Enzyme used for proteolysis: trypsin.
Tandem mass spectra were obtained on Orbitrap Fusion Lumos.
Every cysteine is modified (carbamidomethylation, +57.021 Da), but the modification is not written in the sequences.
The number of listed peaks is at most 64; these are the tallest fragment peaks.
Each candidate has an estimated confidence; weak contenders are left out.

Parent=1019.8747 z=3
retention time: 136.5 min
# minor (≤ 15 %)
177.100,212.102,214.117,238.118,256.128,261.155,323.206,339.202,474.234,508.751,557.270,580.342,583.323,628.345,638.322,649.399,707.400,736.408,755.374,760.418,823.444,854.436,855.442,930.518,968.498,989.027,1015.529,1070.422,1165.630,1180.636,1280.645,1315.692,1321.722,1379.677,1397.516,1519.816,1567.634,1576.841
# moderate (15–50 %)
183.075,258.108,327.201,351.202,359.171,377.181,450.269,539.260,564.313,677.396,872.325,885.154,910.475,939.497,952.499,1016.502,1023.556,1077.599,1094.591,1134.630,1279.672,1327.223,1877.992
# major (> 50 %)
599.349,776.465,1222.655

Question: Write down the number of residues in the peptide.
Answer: Peptide length = 31 residues.

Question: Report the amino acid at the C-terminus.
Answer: K, that is, lysine.

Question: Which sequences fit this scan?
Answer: EAGFPPGVVNIVPGFGPTVGAAISSHPQINK, 0.99

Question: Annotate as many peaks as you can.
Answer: 183.075 b2-18; 214.117 int(VN); 238.118 int(GPT-18); 256.128 int(GPT); 258.108 b3; 261.155 y2; 327.201 int(VNI); 339.202 int(PQI); 351.202 int(PPGV); 359.171 int(PGFG); 450.269 int(PPGVV); 557.270 int(PGFGPT); 564.313 int(PPGVVN); 580.342 int(PGVVNI); 583.323 y11^2+; 599.349 y5; 736.408 y6; 755.374 b8; 760.418 y15^2+; 823.444 y7; 854.436 b9; 910.475 y8; 939.497 y19^2+; 989.027 y20^2+; 1023.556 y9; 1094.591 y10; 1165.630 y11; 1180.636 b12; 1222.655 y12; 1321.722 y13; 1327.223 y27^2+; 1519.816 y15; 1576.841 y16; 1877.992 y19

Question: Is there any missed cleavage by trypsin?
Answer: Missed sites: 0.